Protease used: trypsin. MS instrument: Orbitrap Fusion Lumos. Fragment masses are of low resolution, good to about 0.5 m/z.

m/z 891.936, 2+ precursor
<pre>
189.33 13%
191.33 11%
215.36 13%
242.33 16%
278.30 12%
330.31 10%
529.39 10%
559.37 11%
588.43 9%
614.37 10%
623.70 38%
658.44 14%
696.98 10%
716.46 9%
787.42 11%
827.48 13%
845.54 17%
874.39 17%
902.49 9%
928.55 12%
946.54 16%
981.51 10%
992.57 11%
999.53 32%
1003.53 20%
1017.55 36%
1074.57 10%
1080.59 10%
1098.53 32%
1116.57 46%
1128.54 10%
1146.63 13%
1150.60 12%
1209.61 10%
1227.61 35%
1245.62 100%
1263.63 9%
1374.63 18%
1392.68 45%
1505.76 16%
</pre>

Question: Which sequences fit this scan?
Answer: ELTDEKETAVEFLSTA
Reliability: 99%

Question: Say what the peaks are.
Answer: 1245.62 b11, 1116.57 b10, 1392.68 b12, 623.70 b11 2+, 1017.55 b9, 1227.61 b11-H2O, 999.53 b9-H2O, 1098.53 b10-H2O, 1374.63 b12-H2O, 845.54 b7, 946.54 b8, 1505.76 b13, 827.48 b7-H2O, 928.55 b8-H2O, 278.30 y3, 191.33 y2, 696.98 b12 2+, 588.43 b5, 716.46 b6

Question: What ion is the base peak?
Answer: At m/z 1245.62 the ion is b11, which denotes the first 11 residues (ELTDEKETAVE), charge 1+.

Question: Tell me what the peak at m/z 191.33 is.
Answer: The peak at m/z 191.33 is the ion y2, which here means the last 2 residues (TA), charge 1+.